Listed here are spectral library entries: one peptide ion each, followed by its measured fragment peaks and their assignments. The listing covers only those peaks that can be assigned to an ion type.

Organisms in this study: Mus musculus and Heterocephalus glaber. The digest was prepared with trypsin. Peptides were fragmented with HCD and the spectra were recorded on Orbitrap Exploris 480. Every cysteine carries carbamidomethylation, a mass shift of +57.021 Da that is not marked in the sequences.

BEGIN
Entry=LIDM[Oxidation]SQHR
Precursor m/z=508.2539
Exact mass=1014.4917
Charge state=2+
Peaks
175.119|0.19 [y1]; 199.181|0.66 [a2]; 227.175|0.07 [b2]; 312.179|0.09 [y2]; 337.650|0.11 [y5++]; 363.171|0.09 [y6-CH4SO++]; 395.170|0.20 [y6++]; 440.235|0.09 [y3];
527.268|0.19 [y4]; 610.308|0.18 [y5-CH4SO]; 674.303|0.16 [y5]; 725.334|1.00 [y6-CH4SO]; 789.333|0.68 [y6]; 838.421|0.11 [y7-CH4SO]
END
Match confidence: very high, 99%

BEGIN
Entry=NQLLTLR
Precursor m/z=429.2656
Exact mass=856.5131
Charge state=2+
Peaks
175.119|0.19 [y1]; 215.139|0.06 [int(LT)]; 226.083|0.22 [b2-NH3]; 243.109|0.23 [b2]; 288.204|0.11 [y2]; 339.168|0.06 [b3-NH3]; 356.192|0.07 [b3]; 363.238|0.07 [y6-H2O++];
389.251|0.50 [y3]; 502.335|1.00 [y4]; 615.420|0.96 [y5]; 726.451|0.13 [y6-NH3]; 743.471|0.08 [y6]
END
Match confidence: very high, 99%

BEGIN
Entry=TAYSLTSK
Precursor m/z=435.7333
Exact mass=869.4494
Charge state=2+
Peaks
129.102|0.12 [y1-H2O]; 130.087|0.04 [y1-NH3]; 136.076|0.39 [Imm-Y]; 145.097|1.00 [a2]; 147.113|0.07 [y1]; 173.092|0.39 [b2]; 173.129|0.04 [int(SL-CO)]; 201.124|0.05 [int(SL)];
216.134|0.07 [y2-H2O]; 223.108|0.04 [int(YS-CO)]; 234.145|0.21 [y2]; 251.104|0.05 [int(YS)]; 284.160|0.06 [int(SLT-H2O)]; 302.170|0.03 [int(SLT)]; 335.193|0.33 [y3]; 349.692|0.04 [y6++];
448.275|0.17 [y4]; 465.235|0.05 [int(YSLT)]; 535.309|0.52 [y5]; 680.367|0.13 [y6-H2O]; 698.373|0.80 [y6]; 769.410|0.22 [y7]
END
Match confidence: very high, 99%

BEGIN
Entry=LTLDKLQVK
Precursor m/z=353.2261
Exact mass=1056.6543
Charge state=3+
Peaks
129.102|0.29 [y1-H2O]; 130.086|0.12 [y1-NH3]; 147.113|0.19 [y1]; 187.144|1.00 [a2]; 197.129|0.10 [b2-H2O]; 201.124|0.05 [int(LD-CO)]; 215.140|0.19 [b2]; 229.119|0.04 [int(LD)];
242.150|0.09 [int(LQ)]; 244.129|0.08 [int(DK)]; 246.181|0.11 [y2]; 299.700|0.05 [y5-NH3++]; 308.213|0.09 [y5++]; 330.168|0.04 [int(TLD)]; 341.218|0.05 [int(LQV)]; 356.229|0.08 [y3-H2O];
357.215|0.17 [y3-NH3]; 365.727|0.20 [y6++]; 374.241|0.14 [y3]; 413.263|0.02 [y7-H2O++]; 422.269|0.28 [y7++]; 463.788|0.06 [y8-H2O++]; 469.312|0.04 [y4-H2O]; 470.300|0.04 [y4-NH3];
472.793|0.21 [y8++]; 485.272|0.09 [int(DKLQ)]; 487.324|0.31 [y4]; 553.336|0.04 [b5-H2O]; 571.348|0.04 [b5]; 615.419|0.31 [y5]; 712.432|0.04 [y6-H2O]; 713.421|0.06 [y6-NH3];
730.446|0.88 [y6]; 843.533|0.05 [y7]
END
Match confidence: very high, 99%

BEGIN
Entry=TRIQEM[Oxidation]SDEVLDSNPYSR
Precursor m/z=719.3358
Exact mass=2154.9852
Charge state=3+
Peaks
175.118|0.09 [y1]; 229.117|0.15 [int(EV)]; 258.157|0.14 [b2]; 371.245|0.11 [b3]; 499.300|0.20 [b4]; 522.268|0.76 [y4]; 553.748|0.16 [b9++]; 628.346|0.17 [b5];
636.308|0.14 [y5]; 723.345|0.65 [y6]; 775.383|0.15 [b6]; 820.361|0.09 [y7-H2O]; 838.367|1.00 [y7]; 862.408|0.12 [b7]; 913.443|0.15 [b8-CH4SO]; 933.442|0.09 [y8-H2O];
951.450|0.77 [y8]; 977.445|0.26 [b8]; 1042.487|0.13 [b9-CH4SO]; 1050.521|0.18 [y9]; 1106.476|0.76 [b9]; 1179.555|0.09 [y10]; 1205.543|0.41 [b10]
END
Match confidence: very high, 99%